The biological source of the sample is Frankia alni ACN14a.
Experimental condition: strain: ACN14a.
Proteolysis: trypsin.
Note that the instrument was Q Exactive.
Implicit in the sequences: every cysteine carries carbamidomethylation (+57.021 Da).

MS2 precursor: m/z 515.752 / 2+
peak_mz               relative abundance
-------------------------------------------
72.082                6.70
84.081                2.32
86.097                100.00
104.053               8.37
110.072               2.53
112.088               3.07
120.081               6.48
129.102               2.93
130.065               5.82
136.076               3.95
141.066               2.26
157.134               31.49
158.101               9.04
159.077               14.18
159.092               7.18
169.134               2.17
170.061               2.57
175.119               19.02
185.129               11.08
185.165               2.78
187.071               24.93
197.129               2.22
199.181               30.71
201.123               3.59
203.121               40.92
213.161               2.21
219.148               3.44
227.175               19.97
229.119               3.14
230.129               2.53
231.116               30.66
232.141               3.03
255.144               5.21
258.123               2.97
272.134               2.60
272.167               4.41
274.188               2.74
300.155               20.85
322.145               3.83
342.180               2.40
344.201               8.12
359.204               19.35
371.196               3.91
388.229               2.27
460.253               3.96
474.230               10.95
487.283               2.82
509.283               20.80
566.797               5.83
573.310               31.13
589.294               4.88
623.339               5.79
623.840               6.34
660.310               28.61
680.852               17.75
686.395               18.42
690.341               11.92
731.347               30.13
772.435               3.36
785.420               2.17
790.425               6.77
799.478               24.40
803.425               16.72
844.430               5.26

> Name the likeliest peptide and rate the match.
DALAWDSPR (prob. 99%)

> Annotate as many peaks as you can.
175.119,y1
359.204,y3
474.230,y4
660.310,y5
731.347,y6
844.430,y7
187.071,b2
300.155,b3
371.196,b4
255.144,y2-NH3
342.180,y3-NH3
322.145,y5-NH3²⁺
159.077,a2
157.134,internal-AL-CO
185.129,internal-AL
230.129,internal-AW-CO
258.123,internal-AW
86.097,imm L/I
112.088,imm R-NH3
159.092,imm W
Likely also present: MVLLGQVNR, 2+, precursor 515.30. Ions: b2 231.116, b3 344.201, y3 388.229, y5 573.310, y6 686.395, y7 799.478